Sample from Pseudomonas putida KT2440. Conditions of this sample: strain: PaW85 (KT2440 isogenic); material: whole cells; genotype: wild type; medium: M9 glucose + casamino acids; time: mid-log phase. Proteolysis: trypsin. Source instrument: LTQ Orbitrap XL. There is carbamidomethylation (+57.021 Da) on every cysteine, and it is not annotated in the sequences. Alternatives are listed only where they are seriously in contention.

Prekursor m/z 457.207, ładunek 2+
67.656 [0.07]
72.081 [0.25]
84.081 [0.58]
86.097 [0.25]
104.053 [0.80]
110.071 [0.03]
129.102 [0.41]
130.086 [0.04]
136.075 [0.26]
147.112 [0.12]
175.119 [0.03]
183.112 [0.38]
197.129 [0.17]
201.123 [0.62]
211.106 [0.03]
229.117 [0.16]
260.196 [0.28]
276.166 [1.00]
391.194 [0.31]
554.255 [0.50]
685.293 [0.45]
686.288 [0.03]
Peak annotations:
  175.12 y1 +R
  276.17 y2 +T
  391.19 y3 +D
  554.26 y4 +Y
  685.29 y5 +M
  229.12 b2 +EV
  211.11 b2-H2O
  201.12 a2
  72.08 imm. V
  104.05 imm. M
  136.08 imm. Y
Proposed peptide: EVMYDTR [confident]
Mods: none | Calculated monoisotopic mass: 912.4011 Da | Matched intensity: 65% | Backbone bonds with an ion: 5 of 6 | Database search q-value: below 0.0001 | Precursor neutral mass: 912.399 Da